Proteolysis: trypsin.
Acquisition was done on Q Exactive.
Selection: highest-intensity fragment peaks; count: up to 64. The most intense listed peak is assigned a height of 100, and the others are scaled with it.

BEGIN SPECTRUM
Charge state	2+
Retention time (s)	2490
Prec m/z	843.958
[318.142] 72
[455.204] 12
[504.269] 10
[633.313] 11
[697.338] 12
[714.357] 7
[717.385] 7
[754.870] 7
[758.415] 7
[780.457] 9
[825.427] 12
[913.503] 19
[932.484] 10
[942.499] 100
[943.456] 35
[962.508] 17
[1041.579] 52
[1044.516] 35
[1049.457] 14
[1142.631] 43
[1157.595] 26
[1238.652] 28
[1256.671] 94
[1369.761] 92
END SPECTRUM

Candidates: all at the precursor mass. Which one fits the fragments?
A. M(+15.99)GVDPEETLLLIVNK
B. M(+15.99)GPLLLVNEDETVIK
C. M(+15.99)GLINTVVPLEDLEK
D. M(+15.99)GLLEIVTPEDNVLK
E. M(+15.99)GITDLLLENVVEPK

M(+15.99)GLINTVVPLEDLEK, listed as C.

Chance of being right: 99%
Marked peaks: b3 (318.142) | y4 (504.269) | y5 (633.313) | int. PLEDLE (697.338) | b8-CH4SO (780.457) | y7-H2O (825.427) | y8 (942.499) | y9 (1041.579) | y10 (1142.631) | y11-H2O (1238.652) | y11 (1256.671) | y12 (1369.761)